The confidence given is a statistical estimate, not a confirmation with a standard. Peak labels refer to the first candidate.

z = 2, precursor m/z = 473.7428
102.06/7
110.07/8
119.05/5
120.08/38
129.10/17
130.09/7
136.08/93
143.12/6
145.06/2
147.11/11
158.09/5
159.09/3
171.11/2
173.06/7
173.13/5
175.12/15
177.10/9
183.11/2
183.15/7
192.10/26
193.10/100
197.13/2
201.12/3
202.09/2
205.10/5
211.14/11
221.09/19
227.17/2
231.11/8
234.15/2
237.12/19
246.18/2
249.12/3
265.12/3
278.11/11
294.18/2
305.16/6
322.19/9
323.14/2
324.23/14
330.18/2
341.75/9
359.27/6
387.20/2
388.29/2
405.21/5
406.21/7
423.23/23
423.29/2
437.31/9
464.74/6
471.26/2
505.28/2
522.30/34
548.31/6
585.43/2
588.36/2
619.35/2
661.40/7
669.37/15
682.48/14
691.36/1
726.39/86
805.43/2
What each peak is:
175.12 → y1+ +R
322.19 → y2+ +F
423.23 → y3+ +T
522.30 → y4+ +V
669.37 → y5+ +F
726.39 → y6+ +G
221.09 → b2+ +GY
278.11 → b3+ +G
158.09 → y1-NH3+
305.16 → y2-NH3+
406.21 → y3-NH3+
193.10 → a2+
464.74 → prec-H2O++
173.13 → int. VT-CO
177.10 → int. GF-CO
183.11 → int. VT-H2O
201.12 → int. VT
205.10 → int. GF
231.11 → int. TF-H2O
249.12 → int. TF
405.21 → int. GFVT
120.08 → imm. F
136.08 → imm. Y
Candidates, best first:
1. GYGFVTFR | 0.99
PTMs: none
Intensity explained: 68%
Bonds covered: 6 of 7
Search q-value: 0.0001
Observed mass: 945.471 Da

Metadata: Peptides were generated by digestion with trypsin. Run on Q Exactive.